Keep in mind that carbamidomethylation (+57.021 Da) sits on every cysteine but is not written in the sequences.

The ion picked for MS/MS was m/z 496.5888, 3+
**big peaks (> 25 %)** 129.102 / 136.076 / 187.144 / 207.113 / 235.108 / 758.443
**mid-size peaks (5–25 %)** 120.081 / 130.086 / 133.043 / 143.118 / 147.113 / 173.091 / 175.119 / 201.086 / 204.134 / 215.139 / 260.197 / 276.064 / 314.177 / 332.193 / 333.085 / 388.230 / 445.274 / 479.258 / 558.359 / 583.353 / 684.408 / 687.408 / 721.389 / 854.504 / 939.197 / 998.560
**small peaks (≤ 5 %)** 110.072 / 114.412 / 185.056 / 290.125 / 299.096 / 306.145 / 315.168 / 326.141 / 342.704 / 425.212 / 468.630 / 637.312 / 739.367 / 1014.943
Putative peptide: TLCDGSGLTSHVLK [99%]
Calculated mass: 1486.7450 Da
Mass error: -0.3 ppm
Intensity explained: 38%
Bonds covered: 7 of 13
Protein: Type IV secretory pathway, VirJ component (SAMN05444388_104401, A0A1M5N351)
Species: Flavobacterium johnsoniae
Measured neutral mass: 1486.745 Da
Ion assignments:
mz,ion
110.072,immonium H
129.102,y1-H2O
130.086,y1-NH3
133.043,immonium C(cam)
147.113,y1
187.144,a2
215.139,b2
260.197,y2
315.168,int GSGL
333.085,int CDG
342.704,y6++
425.212,y12+++
583.353,y5
637.312,y12++
684.408,y6
854.504,y8
998.560,y10

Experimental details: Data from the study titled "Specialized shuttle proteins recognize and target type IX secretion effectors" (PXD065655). This sample is of Flavobacterium johnsoniae origin. Sample conditions: strain: CJ1827 (streptomycin-resistant derivative of ATCC 17061); material: cell lysate; medium: Casitone Yeast Extract (CYE); extract: anti-GFP co-immunoprecipitation after DSSO cross-linking. Digest: trypsin. Analysis was carried out on Q Exactive Plus. The software merged each recognised isotope cluster into one peak at charge 1.